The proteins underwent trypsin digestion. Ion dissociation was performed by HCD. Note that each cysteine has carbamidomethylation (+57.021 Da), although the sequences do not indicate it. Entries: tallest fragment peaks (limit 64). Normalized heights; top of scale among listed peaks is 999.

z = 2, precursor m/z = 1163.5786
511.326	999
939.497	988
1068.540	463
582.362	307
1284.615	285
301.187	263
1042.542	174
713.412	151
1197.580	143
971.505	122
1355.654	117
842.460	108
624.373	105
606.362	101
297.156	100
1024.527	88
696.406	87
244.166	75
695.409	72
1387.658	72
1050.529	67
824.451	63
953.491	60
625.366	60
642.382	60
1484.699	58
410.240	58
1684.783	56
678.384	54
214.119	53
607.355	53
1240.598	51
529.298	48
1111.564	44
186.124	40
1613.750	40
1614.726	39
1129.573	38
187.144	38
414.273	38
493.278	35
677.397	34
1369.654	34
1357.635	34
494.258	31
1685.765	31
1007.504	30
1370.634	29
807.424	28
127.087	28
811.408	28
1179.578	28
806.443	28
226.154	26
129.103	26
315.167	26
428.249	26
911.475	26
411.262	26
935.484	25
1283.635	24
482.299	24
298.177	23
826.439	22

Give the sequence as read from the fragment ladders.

Neutral mass 2325.143 Da (precursor m/z 1163.5786, 2+).

For the y series, read from the C-terminus and start from water plus a proton (19.018):
y2 244.166: +225.148 = maybe K + P; order not shown
y3 301.187: +57.021 = G
y4 414.273: +113.086 = L/I
y5 511.326: +97.053 = P
y6 582.362: +71.036 = A
y(n) 939.497: +357.135 = an unresolved gap
y(n) 1068.540: +129.043 = E
y(n) 1197.580: +129.040 = a gap consistent with E
y(n) 1284.615: +87.035 = S
y(n) 1355.654: +71.039 = A
y(n) 1684.783: +329.129 = an unresolved gap
Interval from the last y ion to the full peptide (MH+): 641.37 = an unresolved gap

b ions, from the N-terminus, starting at a proton (1.007):
b2 214.119: +213.112 = maybe G + R, or N + V; order not shown
b3 315.167: +101.048 = T
b4 428.249: +113.082 = L/I
b5 529.298: +101.049 = T
b6 642.382: +113.084 = L/I
b8 842.460: +200.078 = maybe A + E; order not shown
b9 971.505: +129.045 = E
b10 1042.542: +71.037 = A
b11 1129.573: +87.031 = S
b13 1387.658: +258.085 = a gap consistent with E + E
b14 1484.699: +97.041 = P
b15 1613.750: +129.051 = E

From b 1613.750, y 582.362 and the neutral mass: 131.05 = M

These singly charged ions give only part of the sequence: [213.112 Da]TLTL[200.078 Da]EAS[129.040 Da]EPEMAPLG[225.148 Da]. L stands for leucine or isoleucine, which have the same mass.

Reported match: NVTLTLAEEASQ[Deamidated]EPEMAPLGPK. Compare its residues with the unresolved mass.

213.112 Da is NV, whose residues add up to 213.111.
200.078 Da is AE, whose residues add up to 200.080.
129.040 Da is Q[Deamidated], whose residues add up to 129.043.
225.148 Da is PK, whose residues add up to 225.148.
Its calculated mass is 2325.141 Da, and the precursor gives 2325.143.

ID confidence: 99%
Labelled peaks: 129.103 y1-H2O | 186.124 a2 | 214.119 b2 | 226.154 y2-H2O | 244.166 y2 | 297.156 b3-H2O | 301.187 y3 | 315.167 b3 | 410.240 b4-H2O | 414.273 y4 | 428.249 b4 | 511.326 y5 | 529.298 b5 | 582.362 y6 | 624.373 b6-H2O | 642.382 b6 | 695.409 b7-H2O | 824.451 b8-H2O | 842.460 b8 | 939.497 y9 | 953.491 b9-H2O | 971.505 b9 | 1024.527 b10-H2O | 1042.542 b10 | 1050.529 y10-H2O | 1068.540 y10 | 1111.564 b11-H2O | 1129.573 b11 | 1179.578 y11-H2O | 1197.580 y11 | 1240.598 b12-H2O | 1284.615 y12 | 1355.654 y13 | 1369.654 b13-H2O | 1370.634 b13-NH3 | 1387.658 b13 | 1484.699 b14 | 1613.750 b15 | 1684.783 y16